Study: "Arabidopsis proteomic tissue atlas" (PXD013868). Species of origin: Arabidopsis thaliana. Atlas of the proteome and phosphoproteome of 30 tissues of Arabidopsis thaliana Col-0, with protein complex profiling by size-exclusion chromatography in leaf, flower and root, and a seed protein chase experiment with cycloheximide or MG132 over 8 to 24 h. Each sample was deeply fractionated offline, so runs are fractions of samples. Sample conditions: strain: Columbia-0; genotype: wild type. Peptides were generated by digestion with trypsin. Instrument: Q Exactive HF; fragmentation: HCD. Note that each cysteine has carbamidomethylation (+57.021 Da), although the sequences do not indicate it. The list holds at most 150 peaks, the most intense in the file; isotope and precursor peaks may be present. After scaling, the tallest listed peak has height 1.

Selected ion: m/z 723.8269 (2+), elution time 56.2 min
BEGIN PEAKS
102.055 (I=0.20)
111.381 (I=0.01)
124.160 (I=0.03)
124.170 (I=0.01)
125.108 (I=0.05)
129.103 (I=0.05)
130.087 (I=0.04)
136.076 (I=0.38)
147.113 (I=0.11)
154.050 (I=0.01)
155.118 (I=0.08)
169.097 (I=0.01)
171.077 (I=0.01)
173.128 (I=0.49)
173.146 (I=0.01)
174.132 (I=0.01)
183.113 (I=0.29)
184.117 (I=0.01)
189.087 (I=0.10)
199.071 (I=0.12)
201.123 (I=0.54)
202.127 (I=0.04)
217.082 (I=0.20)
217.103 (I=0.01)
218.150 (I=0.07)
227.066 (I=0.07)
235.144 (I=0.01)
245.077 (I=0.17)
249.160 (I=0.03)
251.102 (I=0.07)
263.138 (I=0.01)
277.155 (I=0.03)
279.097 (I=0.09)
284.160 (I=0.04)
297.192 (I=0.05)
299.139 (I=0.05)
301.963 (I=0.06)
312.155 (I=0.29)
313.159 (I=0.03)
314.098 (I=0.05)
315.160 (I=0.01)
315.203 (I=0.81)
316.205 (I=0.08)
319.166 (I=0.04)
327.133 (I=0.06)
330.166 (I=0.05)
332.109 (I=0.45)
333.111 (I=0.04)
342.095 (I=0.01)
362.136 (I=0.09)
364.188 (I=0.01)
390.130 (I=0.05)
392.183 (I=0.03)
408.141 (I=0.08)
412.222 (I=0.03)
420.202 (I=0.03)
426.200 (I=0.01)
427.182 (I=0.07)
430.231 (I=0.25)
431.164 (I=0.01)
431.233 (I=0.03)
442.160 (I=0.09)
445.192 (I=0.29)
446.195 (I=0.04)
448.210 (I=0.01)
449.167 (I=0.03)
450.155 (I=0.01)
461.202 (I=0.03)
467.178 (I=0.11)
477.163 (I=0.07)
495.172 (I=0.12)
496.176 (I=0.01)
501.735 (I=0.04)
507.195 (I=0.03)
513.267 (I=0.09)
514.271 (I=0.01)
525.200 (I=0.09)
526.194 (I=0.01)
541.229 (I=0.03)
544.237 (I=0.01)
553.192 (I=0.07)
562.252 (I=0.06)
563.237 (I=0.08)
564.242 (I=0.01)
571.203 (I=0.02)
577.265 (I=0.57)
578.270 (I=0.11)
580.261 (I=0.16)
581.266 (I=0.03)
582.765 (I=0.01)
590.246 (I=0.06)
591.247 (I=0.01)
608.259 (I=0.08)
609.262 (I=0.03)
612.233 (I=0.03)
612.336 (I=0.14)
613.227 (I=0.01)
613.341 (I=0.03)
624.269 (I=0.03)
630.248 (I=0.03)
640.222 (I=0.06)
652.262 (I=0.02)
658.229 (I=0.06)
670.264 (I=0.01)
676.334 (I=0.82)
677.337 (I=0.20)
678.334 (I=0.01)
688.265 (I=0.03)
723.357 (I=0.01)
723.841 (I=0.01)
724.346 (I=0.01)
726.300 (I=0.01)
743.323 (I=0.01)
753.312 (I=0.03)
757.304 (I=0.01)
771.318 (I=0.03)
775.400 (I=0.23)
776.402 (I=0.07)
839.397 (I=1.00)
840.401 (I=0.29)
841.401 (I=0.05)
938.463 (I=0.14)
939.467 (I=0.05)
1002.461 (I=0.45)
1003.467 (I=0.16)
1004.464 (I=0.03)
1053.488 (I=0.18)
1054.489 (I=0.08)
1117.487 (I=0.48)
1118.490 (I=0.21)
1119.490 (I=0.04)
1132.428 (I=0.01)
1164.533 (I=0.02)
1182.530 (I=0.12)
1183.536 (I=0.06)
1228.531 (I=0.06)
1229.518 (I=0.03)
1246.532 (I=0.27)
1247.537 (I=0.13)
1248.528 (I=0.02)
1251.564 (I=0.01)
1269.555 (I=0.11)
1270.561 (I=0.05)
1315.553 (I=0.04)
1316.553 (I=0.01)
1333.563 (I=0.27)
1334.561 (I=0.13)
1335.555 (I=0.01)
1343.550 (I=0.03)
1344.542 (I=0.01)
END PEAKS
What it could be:
1. LSEDYYVM(ox)DPAK (99%)
Modified residues: oxidation on M8
Chemical formula: C64H95N13O23S
Calculated mass: 1445.6384 Da
Bond coverage: 11 of 11
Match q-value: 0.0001
Neutral mass: 1445.639 Da
Order not shown by the fragments: none
Peaks accounted for:
immonium E 102.055
y1-H2O 129.103
y1-NH3 130.087
immonium Y 136.076
y1 147.113
int. PA 169.097
a2 173.128
a2 M+1 174.132
b2-H2O 183.113
b2-H2O M+1 184.117
int. SE-CO 189.087
int. SE-H2O 199.071
b2 201.123
b2 M+1 202.127
int. SE 217.082
y2 218.150
int. ED-H2O 227.066
int. YV-CO 235.144
int. ED 245.077
int. DY-CO 251.102
int. YV 263.138
int. DY 279.097
y3-H2O 297.192
int. YY-CO 299.139
b3-H2O 312.155
b3-H2O M+1 313.159
int. SED-H2O 314.098
y3 315.203
y3 M+1 316.205
int. YY 327.133
b3 330.166
int. SED 332.109
int. SED M+1 333.111
int. VM(ox)D 362.136
int. EDY-H2O 390.130
int. EDY 408.141
y4-H2O 412.222
y7^2 420.202
int. YYV 426.200
b4-H2O 427.182
y4 430.231
y4 M+1 431.233
int. DYY 442.160
b4 445.192
b4 M+1 446.195
int. SEDY 495.172
int. SEDY M+1 496.176
y8^2 501.735
y5-CH4SO 513.267
y5-CH4SO M+1 514.271
int. YVM(ox)D 525.200
int. DYYV 541.229
int. EDYY 571.203
y5 577.265
y5 M+1 578.270
a5 580.261
a5 M+1 581.266
b5-H2O 590.246
b5-H2O M+1 591.247
b5 608.259
b5 M+1 609.262
y6-CH4SO 612.336
y6-CH4SO M+1 613.341
y6 676.334
y6 M+1 677.337
y6 M+2 678.334
a6 743.323
b6-H2O 753.312
b6 771.318
y7-CH4SO 775.400
y7-CH4SO M+1 776.402
y7 839.397
y7 M+1 840.401
y7 M+2 841.401
y8-CH4SO 938.463
y8-CH4SO M+1 939.467
y8 1002.461
y8 M+1 1003.467
y8 M+2 1004.464
y9-CH4SO 1053.488
y9-CH4SO M+1 1054.489
y9 1117.487
y9 M+1 1118.490
y9 M+2 1119.490
y10-CH4SO 1182.530
y10-CH4SO M+1 1183.536
y10-H2O 1228.531
y10 1246.532
y10 M+1 1247.537
y11-CH4SO 1269.555
y11-CH4SO M+1 1270.561
y11-H2O 1315.553
y11-H2O M+1 1316.553
y11 1333.563
y11 M+1 1334.561
y11 M+2 1335.555